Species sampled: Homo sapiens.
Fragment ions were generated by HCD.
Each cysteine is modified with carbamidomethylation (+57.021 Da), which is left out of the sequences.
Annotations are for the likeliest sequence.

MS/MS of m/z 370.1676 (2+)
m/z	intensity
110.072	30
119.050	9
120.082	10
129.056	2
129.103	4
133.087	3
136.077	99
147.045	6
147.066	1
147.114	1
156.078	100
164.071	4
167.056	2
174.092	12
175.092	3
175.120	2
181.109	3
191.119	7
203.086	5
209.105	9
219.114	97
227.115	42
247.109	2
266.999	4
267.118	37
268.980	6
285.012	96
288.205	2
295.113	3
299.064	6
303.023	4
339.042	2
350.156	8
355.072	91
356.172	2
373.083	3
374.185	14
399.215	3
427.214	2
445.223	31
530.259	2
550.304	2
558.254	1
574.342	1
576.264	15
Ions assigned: 156.078 -> y1+; 227.115 -> y2+; 374.185 -> y3+; 445.223 -> y4+; 576.264 -> y5+; 295.113 -> b2+; 209.105 -> y2-H2O+; 356.172 -> y3-H2O+; 427.214 -> y4-H2O+; 267.118 -> a2+; 175.092 -> MA-CO internal; 191.119 -> AF-CO internal; 203.086 -> MA internal; 219.114 -> AF internal; 350.156 -> MAF internal; 110.072 -> imm H; 120.082 -> imm F; 136.077 -> imm Y
ID: YMAFAH (99%)
Mods: none; Formula: C35H46N8O8S; Monoisotopic mass: 738.3159 Da; Share of listed intensity explained: 65%; Cleavages seen: 5 of 5; Measured neutral mass: 738.321 Da; Order not shown by the fragments: none